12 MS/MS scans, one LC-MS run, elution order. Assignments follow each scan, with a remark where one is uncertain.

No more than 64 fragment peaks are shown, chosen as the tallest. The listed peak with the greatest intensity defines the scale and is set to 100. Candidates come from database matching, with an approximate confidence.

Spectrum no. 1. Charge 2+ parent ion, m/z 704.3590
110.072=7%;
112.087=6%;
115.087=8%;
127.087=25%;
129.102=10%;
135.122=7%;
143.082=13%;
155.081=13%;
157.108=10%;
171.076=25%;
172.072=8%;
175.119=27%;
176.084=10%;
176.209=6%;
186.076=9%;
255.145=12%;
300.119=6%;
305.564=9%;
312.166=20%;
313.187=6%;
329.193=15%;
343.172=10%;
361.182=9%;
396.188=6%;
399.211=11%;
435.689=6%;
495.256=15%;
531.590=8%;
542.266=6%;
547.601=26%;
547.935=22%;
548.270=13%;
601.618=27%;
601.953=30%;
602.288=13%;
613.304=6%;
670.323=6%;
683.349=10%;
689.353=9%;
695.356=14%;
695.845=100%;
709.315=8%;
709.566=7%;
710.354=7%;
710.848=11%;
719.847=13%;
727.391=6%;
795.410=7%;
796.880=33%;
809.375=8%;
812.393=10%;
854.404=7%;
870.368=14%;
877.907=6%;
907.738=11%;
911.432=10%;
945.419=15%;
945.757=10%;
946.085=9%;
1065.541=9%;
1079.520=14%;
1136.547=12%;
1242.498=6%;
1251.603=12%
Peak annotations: 175.119 = y1+ +R, 329.193 = y3+ +GP, 795.410 = y9+, 1065.541 = y13+, 1251.603 = y15+ +GE, 343.172 = b3+ +RGE, 542.266 = b6+ +AGA, 613.304 = b7+ +A, 670.323 = b8+ +G, 854.404 = b10+ +PS, 911.432 = b11+ +G, 1079.520 = b13+ +PA, 1136.547 = b14+ +G, 157.108 = y1-H2O+, 255.145 = y2-NH3+, 312.166 = y3-NH3+, 361.182 = y8-NH3++, 695.356 = precursor-H2O++, 695.845 = precursor-NH3++, 112.087 = Imm-R-NH3
Ranked matches: {"RGEAGAAGPSGPAGPR": "very high, 99%"}
Modifications: none | Precursor mass error: +1.4 ppm | Intensity explained: 37% | Cleavage: one end was not made by the enzyme | Stretches of unproven order: G2-E3, A4-A6, P9-S10, P12-A13

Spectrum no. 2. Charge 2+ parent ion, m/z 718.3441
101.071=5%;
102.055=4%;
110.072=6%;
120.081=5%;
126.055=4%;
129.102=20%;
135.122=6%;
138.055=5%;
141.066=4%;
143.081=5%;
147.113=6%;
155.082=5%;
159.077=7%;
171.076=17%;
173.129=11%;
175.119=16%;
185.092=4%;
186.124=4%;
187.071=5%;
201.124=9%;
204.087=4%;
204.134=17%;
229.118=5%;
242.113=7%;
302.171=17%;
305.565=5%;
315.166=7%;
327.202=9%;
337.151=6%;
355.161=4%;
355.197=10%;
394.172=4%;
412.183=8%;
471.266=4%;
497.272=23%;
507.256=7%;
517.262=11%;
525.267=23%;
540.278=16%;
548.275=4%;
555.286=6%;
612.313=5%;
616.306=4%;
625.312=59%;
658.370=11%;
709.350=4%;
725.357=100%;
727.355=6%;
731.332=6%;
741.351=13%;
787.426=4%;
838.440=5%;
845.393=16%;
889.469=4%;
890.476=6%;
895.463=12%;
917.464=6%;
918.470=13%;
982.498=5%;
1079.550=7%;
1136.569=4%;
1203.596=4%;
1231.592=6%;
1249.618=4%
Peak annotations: 175.119 = y1+ +R, 555.286 = y5+, 612.313 = y6+ +G, 725.357 = y7+ +P[Oxidation], 838.440 = y8+ +L, 895.463 = y9+ +G, 982.498 = y10+ +S, 1079.550 = y11+ +P, 540.278 = y11++, 1136.569 = y12+ +G, 1249.618 = y13+ +P[Oxidation], 625.312 = y13++, 187.071 = b2+ +GE, 616.306 = y13-H2O++, 159.077 = a2+, 143.081 = int. P[Oxidation]G-CO, 155.082 = int. GP, 171.076 = int. P[Oxidation]G, 185.092 = int. PS, 242.113 = int. GPS, 355.161 = int. P[Oxidation]GPS, 355.197 = int. PSGL, 412.183 = int. P[Oxidation]GPSG, 525.267 = int. P[Oxidation]GPSGL, 102.055 = Imm-E
Ranked matches: {"GEP[Oxidation]GPSGLP[Oxidation]GPPGER": "moderate, 75%"}

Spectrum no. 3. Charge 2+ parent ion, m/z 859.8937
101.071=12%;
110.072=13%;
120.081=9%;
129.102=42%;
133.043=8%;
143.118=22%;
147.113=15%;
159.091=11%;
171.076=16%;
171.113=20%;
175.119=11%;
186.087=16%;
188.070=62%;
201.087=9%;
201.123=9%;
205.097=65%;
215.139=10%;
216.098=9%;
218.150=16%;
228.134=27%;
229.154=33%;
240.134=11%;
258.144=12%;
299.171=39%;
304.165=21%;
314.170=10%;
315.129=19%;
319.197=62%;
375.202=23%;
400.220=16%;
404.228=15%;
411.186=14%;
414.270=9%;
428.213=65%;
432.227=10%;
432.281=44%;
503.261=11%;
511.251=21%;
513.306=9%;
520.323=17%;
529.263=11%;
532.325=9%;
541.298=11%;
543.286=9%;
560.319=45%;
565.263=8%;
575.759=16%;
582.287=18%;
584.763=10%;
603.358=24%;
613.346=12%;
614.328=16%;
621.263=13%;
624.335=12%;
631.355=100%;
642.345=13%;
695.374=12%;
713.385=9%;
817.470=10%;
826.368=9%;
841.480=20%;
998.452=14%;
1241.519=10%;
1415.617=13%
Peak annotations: 205.097 = y1+ +W, 304.165 = y2+ +V, 171.113 = b2+ +VA, 258.144 = b3+ +S, 826.368 = b8+, 998.452 = b10+ +AT, 1415.617 = b14+, 543.286 = y5-H2O+, 240.134 = b3-H2O+, 1241.519 = b12-H2O+, 621.263 = b12-H2O++, 143.118 = a2+, 101.071 = Imm-Q, 110.072 = Imm-H, 133.043 = Imm-C(cam), 159.091 = Imm-W
Ranked matches: {"VASEQSSHATC[Carbamidomethyl]TVGVW": "high, 90%"}
Modifications: carbamidomethylation on C11 | Precursor mass error: -0.1 ppm | Intensity explained: 20% | Cleavage: one end was not made by the enzyme | Stretches of unproven order: V1-A2, E4-H8, A9-T10, C11-G14

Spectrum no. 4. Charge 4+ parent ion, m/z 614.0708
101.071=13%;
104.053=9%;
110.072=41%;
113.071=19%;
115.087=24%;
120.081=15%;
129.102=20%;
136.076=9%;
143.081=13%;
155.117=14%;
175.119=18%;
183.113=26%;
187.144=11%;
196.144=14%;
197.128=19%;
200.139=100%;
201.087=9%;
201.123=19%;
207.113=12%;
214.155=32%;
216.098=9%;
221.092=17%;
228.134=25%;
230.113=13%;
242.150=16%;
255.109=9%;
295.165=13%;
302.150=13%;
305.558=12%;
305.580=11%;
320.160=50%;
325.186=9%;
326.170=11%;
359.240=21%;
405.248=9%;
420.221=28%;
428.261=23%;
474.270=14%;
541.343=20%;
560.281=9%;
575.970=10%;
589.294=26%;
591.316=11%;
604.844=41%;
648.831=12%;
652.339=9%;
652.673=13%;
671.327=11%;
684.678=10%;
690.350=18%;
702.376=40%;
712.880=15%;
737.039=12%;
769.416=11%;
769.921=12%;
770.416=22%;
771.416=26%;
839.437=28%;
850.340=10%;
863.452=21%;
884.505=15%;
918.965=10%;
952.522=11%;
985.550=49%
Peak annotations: 175.119 = y1+ +R, 359.240 = y3+ +AL, 474.270 = y4+ +D, 589.294 = y5+ +D, 702.376 = y6+ +L, 839.437 = y7+ +H, 420.221 = y7++, 952.522 = y8+ +L, 591.316 = y10++ +TQ, 648.831 = y11++ +D, 712.880 = y12++ +K, 769.416 = y13++ +L, 863.452 = y15++ +GM, 575.970 = y15+++, 652.339 = y17+++ +TQ, 228.134 = b2+ +NL, 918.965 = y16-NH3++, 200.139 = a2+, 101.071 = Imm-Q, 104.053 = Imm-M, 110.072 = Imm-H, 652.673 = y17+++ isotope, 769.921 = y13++ isotope
Ranked matches: {"NLRN[Deamidated]TQGMLKDTQLHLDDALR": "low, 50%", "NLRNTQ[Deamidated]GMLKDTQLHLDDALR": "very low, 15%", "N[Deamidated]LRNTQGMLKDTQLHLDDALR": "very low, 15%", "NLRNTQGMLKDTQLHLDDALR with an M+1 precursor": "very low, 10%"}
Either deamidation, or the instrument picked a heavier isotope.

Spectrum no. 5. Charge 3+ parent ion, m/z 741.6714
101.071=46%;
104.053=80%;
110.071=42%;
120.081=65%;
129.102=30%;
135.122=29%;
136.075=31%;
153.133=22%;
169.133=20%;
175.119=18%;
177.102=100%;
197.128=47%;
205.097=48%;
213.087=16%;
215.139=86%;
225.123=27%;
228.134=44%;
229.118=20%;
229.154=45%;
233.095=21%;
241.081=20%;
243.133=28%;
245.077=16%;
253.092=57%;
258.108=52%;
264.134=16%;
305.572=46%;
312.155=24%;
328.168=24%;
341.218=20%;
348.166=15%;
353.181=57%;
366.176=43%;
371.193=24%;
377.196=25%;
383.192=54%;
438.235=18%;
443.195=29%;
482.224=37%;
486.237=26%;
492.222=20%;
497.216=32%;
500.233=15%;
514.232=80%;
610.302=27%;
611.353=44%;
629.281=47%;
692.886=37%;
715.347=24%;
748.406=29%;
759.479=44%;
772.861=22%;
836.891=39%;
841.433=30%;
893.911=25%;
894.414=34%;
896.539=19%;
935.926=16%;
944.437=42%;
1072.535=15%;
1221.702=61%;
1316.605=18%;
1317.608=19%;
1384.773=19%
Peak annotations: 175.119 = y1+ +R, 377.196 = y3+ +VC, 492.222 = y4+ +D, 629.281 = y5+ +H, 841.433 = y7+ +VI, 1072.535 = y9+ +CK, 1316.605 = y11+ +DE, 715.347 = y12++ +I, 772.861 = y13++ +D, 836.891 = y15++ +GA, 893.911 = y16++ +N, 944.437 = y17++ +T, 205.097 = b2+ +GF, 935.926 = y17-NH3++, 177.102 = a2+, 366.176 = int. IHD, 104.053 = Imm-M, 110.071 = Imm-H, 120.081 = Imm-F, 894.414 = y16++ isotope, 1317.608 = y11+ isotope
Ranked matches: {"GFMTNGADIDECKVIHDVCR": "very high, 99%"}
Modifications: none | Precursor mass error: +0.2 ppm | Intensity explained: 35% | Stretches of unproven order: G1-F2, G6-A7, D10-E11, C12-K13, V14-I15, V18-C19

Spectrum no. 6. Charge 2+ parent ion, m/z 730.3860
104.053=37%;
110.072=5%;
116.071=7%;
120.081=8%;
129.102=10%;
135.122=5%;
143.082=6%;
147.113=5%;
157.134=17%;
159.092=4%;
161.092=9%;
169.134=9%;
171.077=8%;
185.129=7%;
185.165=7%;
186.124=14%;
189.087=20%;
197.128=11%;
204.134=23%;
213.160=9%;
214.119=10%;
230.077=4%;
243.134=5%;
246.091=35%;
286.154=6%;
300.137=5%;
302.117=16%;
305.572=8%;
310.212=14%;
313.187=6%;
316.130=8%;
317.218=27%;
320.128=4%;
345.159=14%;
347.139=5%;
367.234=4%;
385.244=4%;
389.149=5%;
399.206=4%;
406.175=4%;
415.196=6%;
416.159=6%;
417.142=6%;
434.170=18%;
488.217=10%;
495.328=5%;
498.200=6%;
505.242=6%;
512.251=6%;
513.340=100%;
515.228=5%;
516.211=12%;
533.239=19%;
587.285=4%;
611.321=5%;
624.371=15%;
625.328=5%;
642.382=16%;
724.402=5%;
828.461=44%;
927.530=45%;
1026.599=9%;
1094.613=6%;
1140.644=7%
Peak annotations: 147.113 = y1+ +K, 204.134 = y2+ +G, 317.218 = y3+ +L, 513.340 = y5+ +PV, 642.382 = y6+ +E, 828.461 = y7+ +W, 927.530 = y8+ +V, 1026.599 = y9+ +V, 1140.644 = y10+ +N, 189.087 = b2+ +ST, 320.128 = b3+ +M, 434.170 = b4+ +N, 533.239 = b5+ +V, 129.102 = y1-H2O+, 186.124 = y2-H2O+, 624.371 = y6-H2O+, 171.077 = b2-H2O+, 302.117 = b3-H2O+, 416.159 = b4-H2O+, 417.142 = b4-NH3+, 515.228 = b5-H2O+, 516.211 = b5-NH3+, 161.092 = a2+, 406.175 = a4+, 505.242 = a5+, 169.134 = int. PV-CO, 185.165 = int. VL-CO, 197.128 = int. PV, 213.160 = int. VL, 214.119 = int. NV, 246.091 = int. MN, 286.154 = int. VW, 310.212 = int. PVL, 313.187 = int. NVV, 316.130 = int. WE, 345.159 = int. MNV, 347.139 = int. TMN, 367.234 = int. PVLG, 415.196 = int. VWE, 512.251 = int. VWEP, 104.053 = Imm-M, 159.092 = Imm-W
Ranked matches: {"STMNVVWEPVLGK": "very high, 99%"}
Modifications: none | Precursor mass error: +2.3 ppm | Intensity explained: 83% | Cleavage: one end was not made by the enzyme | Stretches of unproven order: S1-T2, P9-V10

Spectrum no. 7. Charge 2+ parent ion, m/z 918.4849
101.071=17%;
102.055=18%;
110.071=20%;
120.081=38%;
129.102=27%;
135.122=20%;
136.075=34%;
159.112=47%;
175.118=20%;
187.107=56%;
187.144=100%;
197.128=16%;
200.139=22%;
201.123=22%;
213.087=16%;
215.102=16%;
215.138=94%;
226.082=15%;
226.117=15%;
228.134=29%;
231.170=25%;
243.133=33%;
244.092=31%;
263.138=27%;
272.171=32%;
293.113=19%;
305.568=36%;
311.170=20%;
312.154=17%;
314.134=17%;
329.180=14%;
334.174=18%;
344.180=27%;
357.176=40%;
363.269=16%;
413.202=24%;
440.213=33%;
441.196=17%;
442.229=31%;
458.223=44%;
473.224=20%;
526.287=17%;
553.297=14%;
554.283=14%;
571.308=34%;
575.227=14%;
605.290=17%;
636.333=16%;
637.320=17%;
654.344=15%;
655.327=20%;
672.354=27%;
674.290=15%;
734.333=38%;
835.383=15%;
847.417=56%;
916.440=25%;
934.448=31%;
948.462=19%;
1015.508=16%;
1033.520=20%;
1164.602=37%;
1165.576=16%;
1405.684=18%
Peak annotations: 231.170 = y2+ +VI, 1164.602 = y10+, 215.138 = b2+ +TL, 344.180 = b3+ +E, 458.223 = b4+ +N, 571.308 = b5+ +L, 672.354 = b6+ +T, 1405.684 = b12+, 197.128 = b2-H2O+, 440.213 = b4-H2O+, 441.196 = b4-NH3+, 553.297 = b5-H2O+, 554.283 = b5-NH3+, 654.344 = b6-H2O+, 655.327 = b6-NH3+, 187.144 = a2+, 311.170 = int. NLT-H2O, 314.134 = int. TPD, 329.180 = int. NLT, 357.176 = int. LEN, 442.229 = int. PDTK, 605.290 = int. PDTKY, 734.333 = int. PDTKYE, 102.055 = Imm-E, 136.075 = Imm-Y
Ranked matches: {"TLENLTPDTKYEISVI": "high, 90%"}
Modifications: none | Precursor mass error: -0.6 ppm | Intensity explained: 45% | Cleavage: one end was not made by the enzyme | Stretches of unproven order: T1-L2, P7-E12, I13-S14, V15-I16

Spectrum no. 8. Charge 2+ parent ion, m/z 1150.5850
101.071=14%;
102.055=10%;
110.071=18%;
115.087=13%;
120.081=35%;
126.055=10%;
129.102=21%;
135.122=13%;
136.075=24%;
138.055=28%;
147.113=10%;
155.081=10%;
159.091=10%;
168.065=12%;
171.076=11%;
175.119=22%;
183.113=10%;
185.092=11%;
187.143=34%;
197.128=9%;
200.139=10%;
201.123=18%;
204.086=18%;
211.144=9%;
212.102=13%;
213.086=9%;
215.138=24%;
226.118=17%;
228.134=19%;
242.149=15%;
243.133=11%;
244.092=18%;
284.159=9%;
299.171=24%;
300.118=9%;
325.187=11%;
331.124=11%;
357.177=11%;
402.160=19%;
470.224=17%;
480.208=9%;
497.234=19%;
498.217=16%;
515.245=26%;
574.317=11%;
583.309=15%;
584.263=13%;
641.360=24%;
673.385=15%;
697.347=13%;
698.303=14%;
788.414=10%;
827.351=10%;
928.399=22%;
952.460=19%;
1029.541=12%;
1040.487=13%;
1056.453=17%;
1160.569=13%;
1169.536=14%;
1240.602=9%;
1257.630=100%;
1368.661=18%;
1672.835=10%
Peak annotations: 147.113 = y1+ +K, 574.317 = y5+, 673.385 = y6+ +V, 788.414 = y7+ +D, 1160.569 = y11+, 1257.630 = y12+ +P, 1672.835 = y16+, 201.123 = b2+ +LS, 515.245 = b5+ +ENA, 129.102 = y1-H2O+, 200.139 = y2-H2O+, 1240.602 = y12-NH3+, 1368.661 = y13-NH3+, 183.113 = b2-H2O+, 497.234 = b5-H2O+, 498.217 = b5-NH3+, 697.347 = b7-H2O+, 299.171 = int. NAL, 331.124 = int. SEN, 357.177 = int. ENL, 402.160 = int. SENA, 470.224 = int. PGSLD, 101.071 = Imm-Q, 102.055 = Imm-E
Ranked matches: {"LSENALSSLQPGSLDDVENLAK": "high, 90%"}
Modifications: none | Precursor mass error: +0.5 ppm | Intensity explained: 41% | Cleavage: one end was not made by the enzyme | Stretches of unproven order: L1-S2, E3-A5, S7-Q10, G12-D15, E18-A21

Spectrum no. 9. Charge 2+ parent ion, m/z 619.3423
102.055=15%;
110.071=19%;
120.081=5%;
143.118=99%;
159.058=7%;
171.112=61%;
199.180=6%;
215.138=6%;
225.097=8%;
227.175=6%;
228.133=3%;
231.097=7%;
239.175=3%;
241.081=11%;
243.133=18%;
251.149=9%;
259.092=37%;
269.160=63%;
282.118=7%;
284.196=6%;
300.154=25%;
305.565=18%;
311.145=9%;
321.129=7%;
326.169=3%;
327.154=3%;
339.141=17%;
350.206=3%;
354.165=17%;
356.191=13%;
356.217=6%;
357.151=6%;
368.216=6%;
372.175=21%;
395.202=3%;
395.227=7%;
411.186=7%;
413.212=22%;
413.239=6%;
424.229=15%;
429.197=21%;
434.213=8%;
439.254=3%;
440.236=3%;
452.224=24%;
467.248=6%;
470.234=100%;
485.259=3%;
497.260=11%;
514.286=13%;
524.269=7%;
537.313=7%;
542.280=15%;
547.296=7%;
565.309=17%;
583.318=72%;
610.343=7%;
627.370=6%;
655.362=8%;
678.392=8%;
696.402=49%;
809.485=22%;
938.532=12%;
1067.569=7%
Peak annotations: 269.160 = y2+ +HL, 356.191 = y3+ +S, 413.212 = y4+ +G, 470.234 = y5+ +G, 583.318 = y6+ +I, 696.402 = y7+ +L, 809.485 = y8+ +L, 938.532 = y9+ +E, 1067.569 = y10+ +E, 171.112 = b2+ +GL, 300.154 = b3+ +E, 429.197 = b4+ +E, 542.280 = b5+ +L, 655.362 = b6+ +L, 251.149 = y2-H2O+, 395.202 = y4-H2O+, 452.224 = y5-H2O+, 565.309 = y6-H2O+, 678.392 = y7-H2O+, 411.186 = b4-H2O+, 524.269 = b5-H2O+, 143.118 = a2+, 514.286 = a5+, 627.370 = a6+, 199.180 = int. LL-CO, 215.138 = int. LE-CO, 225.097 = int. SH, 227.175 = int. LL, 228.133 = int. IGG, 231.097 = int. EE-CO, 241.081 = int. EE-H2O, 243.133 = int. LE, 259.092 = int. EE, 282.118 = int. GSH, 284.196 = int. LIG, 339.141 = int. GGSH, 354.165 = int. LEE-H2O, 356.217 = int. ELL, 372.175 = int. LEE, 485.259 = int. LEEL, 102.055 = Imm-E, 110.071 = Imm-H
Ranked matches: {"GLEELLIGGSHL": "very high, 99%"}
Modifications: none | Precursor mass error: -1.1 ppm | Intensity explained: 85% | Cleavage: one end was not made by the enzyme | Stretches of unproven order: G1-L2, H11-L12

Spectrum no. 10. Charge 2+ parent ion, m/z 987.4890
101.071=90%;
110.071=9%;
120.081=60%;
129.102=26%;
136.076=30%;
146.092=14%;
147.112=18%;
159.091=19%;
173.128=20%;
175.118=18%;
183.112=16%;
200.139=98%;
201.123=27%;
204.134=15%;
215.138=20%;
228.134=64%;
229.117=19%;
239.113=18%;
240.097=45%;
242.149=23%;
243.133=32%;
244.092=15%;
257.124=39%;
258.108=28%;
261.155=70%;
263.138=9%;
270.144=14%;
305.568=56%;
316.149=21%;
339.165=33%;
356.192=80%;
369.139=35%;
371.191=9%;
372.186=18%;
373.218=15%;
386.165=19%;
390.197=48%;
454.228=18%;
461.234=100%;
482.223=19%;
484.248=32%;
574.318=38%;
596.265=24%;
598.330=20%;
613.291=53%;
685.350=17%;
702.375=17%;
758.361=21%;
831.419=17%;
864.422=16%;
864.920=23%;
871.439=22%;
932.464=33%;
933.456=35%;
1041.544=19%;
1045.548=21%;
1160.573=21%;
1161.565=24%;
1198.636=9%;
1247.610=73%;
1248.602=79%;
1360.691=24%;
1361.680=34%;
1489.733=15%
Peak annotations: 147.112 = y1+ +K, 204.134 = y2+ +G, 261.155 = y3+ +G, 390.197 = y4+ +E, 461.234 = y5+ +A, 574.318 = y6+ +I, 702.375 = y7+ +Q, 831.419 = y8+ +E, 932.464 = y9+ +T, 1045.548 = y10+ +L, 1160.573 = y11+ +D, 1247.610 = y12+ +S, 1360.691 = y13+ +I, 1489.733 = y14+ +E, 228.134 = b2+ +NL, 356.192 = b3+ +Q, 484.248 = b4+ +Q, 613.291 = b5+ +E, 129.102 = y1-H2O+, 372.186 = y4-H2O+, 685.350 = y7-NH3+, 864.422 = y16-H2O++, 864.920 = y16-NH3++, 339.165 = b3-NH3+, 596.265 = b5-NH3+, 200.139 = a2+, 173.128 = int. IS-CO, 183.112 = int. IS-H2O, 201.123 = int. IS, 215.138 = int. LT, 229.117 = int. DL, 240.097 = int. QE-H2O, 242.149 = int. LQ, 243.133 = int. EI, 244.092 = int. EGG, 257.124 = int. QQ, 258.108 = int. QE, 316.149 = int. ISD, 371.191 = int. QEI, 386.165 = int. QQE, 101.071 = Imm-Q
Ranked matches: {"NLQQEISDLTEQIAEGGK with an M+1 precursor": "high, 90%"}
Modifications: none | Intensity explained: 70% | Stretches of unproven order: N1-L2

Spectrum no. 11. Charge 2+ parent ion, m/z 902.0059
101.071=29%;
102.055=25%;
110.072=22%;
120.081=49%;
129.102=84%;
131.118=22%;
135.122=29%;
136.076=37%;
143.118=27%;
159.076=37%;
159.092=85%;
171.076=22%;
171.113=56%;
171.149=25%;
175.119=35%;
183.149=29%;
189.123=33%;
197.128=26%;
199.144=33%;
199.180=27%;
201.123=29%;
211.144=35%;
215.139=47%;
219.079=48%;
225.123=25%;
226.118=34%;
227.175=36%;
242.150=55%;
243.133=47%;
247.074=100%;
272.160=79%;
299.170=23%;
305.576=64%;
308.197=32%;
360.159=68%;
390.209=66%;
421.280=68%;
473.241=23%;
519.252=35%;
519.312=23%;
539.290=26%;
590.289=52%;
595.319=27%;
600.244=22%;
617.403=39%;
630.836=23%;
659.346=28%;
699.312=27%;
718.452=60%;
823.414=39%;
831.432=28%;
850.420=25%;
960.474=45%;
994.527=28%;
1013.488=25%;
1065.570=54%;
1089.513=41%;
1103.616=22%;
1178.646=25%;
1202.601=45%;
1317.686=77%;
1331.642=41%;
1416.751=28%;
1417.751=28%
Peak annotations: 189.123 = y2+ +AV, 211.144 = b2+ +LP, 308.197 = b3+ +P, 421.280 = b4+ +L, 617.403 = b6+ +PV, 718.452 = b7+ +T, 1317.686 = b14+, 1416.751 = b15+ +V, 171.113 = y2-H2O+, 183.149 = a2+, 102.055 = Imm-E, 1417.751 = b15+ isotope
Ranked matches: {"LPPLPVTPGMEGAGVVVAV": "high, 90%"}
Modifications: none | Precursor mass error: -2.2 ppm | Intensity explained: 20% | Cleavage: one end was not made by the enzyme | Stretches of unproven order: L1-P2, P5-V6, P8-G14, A18-V19

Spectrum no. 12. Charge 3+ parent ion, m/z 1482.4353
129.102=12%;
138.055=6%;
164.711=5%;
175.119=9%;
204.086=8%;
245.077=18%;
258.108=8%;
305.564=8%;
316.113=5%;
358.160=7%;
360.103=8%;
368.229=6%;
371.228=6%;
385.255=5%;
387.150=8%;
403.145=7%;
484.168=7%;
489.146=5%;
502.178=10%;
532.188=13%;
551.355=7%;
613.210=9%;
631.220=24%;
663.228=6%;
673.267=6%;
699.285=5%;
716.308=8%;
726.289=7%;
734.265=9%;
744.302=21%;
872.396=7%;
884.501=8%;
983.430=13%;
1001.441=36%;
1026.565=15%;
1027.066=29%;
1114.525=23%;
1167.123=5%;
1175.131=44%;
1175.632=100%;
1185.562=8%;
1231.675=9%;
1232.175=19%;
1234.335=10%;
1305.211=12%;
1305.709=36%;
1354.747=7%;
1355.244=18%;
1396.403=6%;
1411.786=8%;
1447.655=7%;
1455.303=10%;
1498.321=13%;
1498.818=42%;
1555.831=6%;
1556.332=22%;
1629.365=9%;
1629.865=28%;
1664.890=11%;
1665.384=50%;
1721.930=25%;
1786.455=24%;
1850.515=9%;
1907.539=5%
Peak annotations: 175.119 = y1+ +R, 385.255 = y3+ +PL, 884.501 = y8+, 1026.565 = y18++, 1175.131 = y21++ +PAE, 1231.675 = y22++ +I, 1305.211 = y23++ +F, 1354.747 = y24++ +V, 1498.321 = y27++ +SSL, 1555.831 = y28++ +D, 1629.365 = y29++ +F, 1664.890 = y30++ +A, 258.108 = b3+ +AAD, 387.150 = b4+ +E, 502.178 = b5+ +D, 631.220 = b6+ +E, 744.302 = b7+ +L, 872.396 = b8+ +K, 1001.441 = b9+ +E, 1114.525 = b10+ +I, 1185.562 = b11+ +A, 1447.655 = b13+ +FD, 368.229 = y3-NH3+, 484.168 = b5-H2O+, 613.210 = b6-H2O+, 726.289 = b7-H2O+, 983.430 = b9-H2O+, 716.308 = a7+, 316.113 = int. ADE, 358.160 = int. DEL, 360.103 = int. DED, 371.228 = int. ELK, 489.146 = int. DEDE, 1027.066 = y18++ isotope, 1175.632 = y21++ isotope, 1232.175 = y22++ isotope, 1305.709 = y23++ isotope, 1355.244 = y24++ isotope, 1498.818 = y27++ isotope, 1556.332 = y28++ isotope, 1629.865 = y29++ isotope, 1665.384 = y30++ isotope
Ranked matches: {"AADEDELKEIAFDSSLVFIPAEFRPAPLQNMLPSLMAPLR with an M+3 precursor": "low, 55%", "AADEDELKEIAFDSSLVFIPAEFRPAPLQN[Deamidated]MLPSLMAPLR with an M+2 precursor": "very low, 25%", "AADEDELKEIAFDSSLVFIPAEFRPAPLQ[Deamidated]NMLPSLMAPLR with an M+2 precursor": "very low, 5%"}
Either deamidation, or the instrument picked a heavier isotope.

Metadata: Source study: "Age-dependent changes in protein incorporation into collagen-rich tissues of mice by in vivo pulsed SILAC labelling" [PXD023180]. Origin (species): Mus musculus. Recorded for this sample: treatment: pulsed SILAC heavy lysine diet. Proteins were subjected to digestion with trypsin. Dissociation method: HCD.